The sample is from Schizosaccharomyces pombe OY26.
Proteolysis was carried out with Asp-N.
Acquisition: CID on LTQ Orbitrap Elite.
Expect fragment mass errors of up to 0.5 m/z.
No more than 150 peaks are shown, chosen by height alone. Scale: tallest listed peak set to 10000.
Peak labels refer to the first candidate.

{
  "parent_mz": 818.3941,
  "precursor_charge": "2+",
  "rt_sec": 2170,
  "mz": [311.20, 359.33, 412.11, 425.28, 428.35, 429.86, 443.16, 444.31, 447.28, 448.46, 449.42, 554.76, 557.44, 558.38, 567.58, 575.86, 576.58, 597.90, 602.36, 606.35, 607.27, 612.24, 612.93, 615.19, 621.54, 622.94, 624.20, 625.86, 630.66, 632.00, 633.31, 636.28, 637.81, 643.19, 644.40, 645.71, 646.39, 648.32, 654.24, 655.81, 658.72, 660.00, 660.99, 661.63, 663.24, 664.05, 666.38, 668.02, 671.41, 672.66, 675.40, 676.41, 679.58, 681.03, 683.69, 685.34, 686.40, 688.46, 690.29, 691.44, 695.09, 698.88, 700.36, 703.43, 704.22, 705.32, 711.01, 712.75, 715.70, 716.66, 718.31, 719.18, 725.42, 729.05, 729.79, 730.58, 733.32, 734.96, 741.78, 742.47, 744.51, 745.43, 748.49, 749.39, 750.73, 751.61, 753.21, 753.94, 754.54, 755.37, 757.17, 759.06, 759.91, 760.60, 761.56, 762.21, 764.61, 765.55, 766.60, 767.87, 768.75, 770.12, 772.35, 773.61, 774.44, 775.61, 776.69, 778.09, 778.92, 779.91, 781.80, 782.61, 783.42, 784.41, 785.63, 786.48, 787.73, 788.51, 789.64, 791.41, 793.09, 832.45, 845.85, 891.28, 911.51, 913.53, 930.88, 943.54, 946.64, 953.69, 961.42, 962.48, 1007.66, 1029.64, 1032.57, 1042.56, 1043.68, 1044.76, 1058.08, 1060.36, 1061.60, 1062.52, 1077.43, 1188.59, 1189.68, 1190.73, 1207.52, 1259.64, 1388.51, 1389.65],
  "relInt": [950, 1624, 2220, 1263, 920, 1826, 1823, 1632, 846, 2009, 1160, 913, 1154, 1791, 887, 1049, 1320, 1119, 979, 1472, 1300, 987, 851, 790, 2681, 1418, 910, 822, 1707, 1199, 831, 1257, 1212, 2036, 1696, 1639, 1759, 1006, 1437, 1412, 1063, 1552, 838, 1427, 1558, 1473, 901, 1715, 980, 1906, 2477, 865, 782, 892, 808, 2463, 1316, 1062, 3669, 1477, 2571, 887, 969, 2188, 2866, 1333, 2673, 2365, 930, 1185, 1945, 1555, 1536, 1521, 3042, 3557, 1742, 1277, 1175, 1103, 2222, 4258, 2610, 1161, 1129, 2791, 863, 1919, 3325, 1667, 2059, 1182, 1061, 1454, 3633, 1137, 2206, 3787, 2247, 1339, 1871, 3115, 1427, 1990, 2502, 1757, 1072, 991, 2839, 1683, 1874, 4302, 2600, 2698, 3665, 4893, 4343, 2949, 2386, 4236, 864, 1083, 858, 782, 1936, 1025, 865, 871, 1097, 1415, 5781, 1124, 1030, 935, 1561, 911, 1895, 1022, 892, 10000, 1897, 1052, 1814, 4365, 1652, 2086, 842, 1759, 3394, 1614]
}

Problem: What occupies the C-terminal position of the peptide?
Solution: K (lysine).

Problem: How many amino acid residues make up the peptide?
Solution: Residue count: 14.

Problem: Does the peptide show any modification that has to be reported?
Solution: Yes. The peptide carries the following: acetylation on the N-terminus.

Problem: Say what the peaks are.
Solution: y6 675.40, b6 718.31, b7 832.45, b8 961.42, b9 1060.36, b10 1188.59, b11 1259.64, b12 1388.51, b13++ 745.43, b6-H2O 700.36, a6 690.29, y6 13C 676.41, b8 13C 962.48, b10 13C 1189.68, b12 13C 1389.65

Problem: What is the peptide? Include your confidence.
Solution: [Acetyl]-SSESRENEVKAETK
Conf.: almost certain

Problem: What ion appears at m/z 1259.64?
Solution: The m/z 1259.64 peak is b11, meaning the first 11 residues (SSESRENEVKA), charge 1+.

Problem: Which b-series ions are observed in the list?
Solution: b6, b7, b8, b9, b10, b11, b12 and b13.

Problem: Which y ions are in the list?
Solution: y6.